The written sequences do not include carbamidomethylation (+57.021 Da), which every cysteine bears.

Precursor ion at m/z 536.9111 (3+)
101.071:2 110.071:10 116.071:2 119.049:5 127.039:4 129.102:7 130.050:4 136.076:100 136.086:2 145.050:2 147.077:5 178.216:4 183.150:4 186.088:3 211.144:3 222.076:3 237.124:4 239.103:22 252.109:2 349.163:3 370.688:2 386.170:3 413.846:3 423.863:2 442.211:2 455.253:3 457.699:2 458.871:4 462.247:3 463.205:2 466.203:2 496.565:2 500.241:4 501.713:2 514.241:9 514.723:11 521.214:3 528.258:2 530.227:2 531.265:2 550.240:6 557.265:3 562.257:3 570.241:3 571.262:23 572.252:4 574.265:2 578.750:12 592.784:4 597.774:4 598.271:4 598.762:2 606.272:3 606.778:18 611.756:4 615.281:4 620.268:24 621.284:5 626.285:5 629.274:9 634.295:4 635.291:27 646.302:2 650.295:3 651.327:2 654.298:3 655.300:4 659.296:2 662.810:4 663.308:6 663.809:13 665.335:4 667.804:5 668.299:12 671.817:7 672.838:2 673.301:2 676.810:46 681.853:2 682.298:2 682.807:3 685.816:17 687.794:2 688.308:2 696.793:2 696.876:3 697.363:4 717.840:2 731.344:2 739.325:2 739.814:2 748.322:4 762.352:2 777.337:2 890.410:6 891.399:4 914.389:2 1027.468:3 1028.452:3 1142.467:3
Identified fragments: 101.071 (Q immonium) | 110.071 (H immonium) | 136.076 (Y immonium) | 183.150 (a_2) | 186.088 (internal-NA) | 211.144 (b_2) | 239.103 (y_2) | 252.109 (internal-HN) | 349.163 (internal-PGGH) | 462.247 (b_5) | 514.241 (b_10++) | 521.214 (internal-PGGHGD) | 562.257 (b_11-H2O++) | 571.262 (b_11++) | 597.774 (b_12-H2O++) | 598.271 (b_12-NH3++) | 606.778 (b_12++) | 626.285 (b_13-H2O++) | 634.295 (b_7) | 635.291 (b_13++) | 676.810 (b_14-H2O++) | 685.816 (b_14++) | 739.325 (y_15-H2O++) | 739.814 (y_15-NH3++) | 748.322 (y_15++) | 762.352 (b_8) | 890.410 (b_9) | 1027.468 (b_10)
Possible identities:
* LPGGHGDQQHNAGTYG (confidence 99%)
Chemical formula: C67H97N23O24
Theoretical neutral mass: 1607.7077 Da
Mass error: +2.4 ppm
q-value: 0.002
Precursor neutral mass: 1607.711 Da

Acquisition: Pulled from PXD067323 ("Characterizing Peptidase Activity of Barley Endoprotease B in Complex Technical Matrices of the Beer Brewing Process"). Organisms in this study: Hordeum vulgare subsp. vulgare and Komagataella phaffii. Barley, malt, wort and beer extracts buffer-exchanged (10 kDa), incubated with r-HvEPB or water (42 °C, 24 h), heat-inactivated; <10 kDa peptidome permeate collected, dried; LC-MS/MS on Orbitrap Fusion Lumos. The workflow contained no protease digestion step. For these measurements the instrument was Orbitrap Fusion Lumos and fragmentation was done by HCD.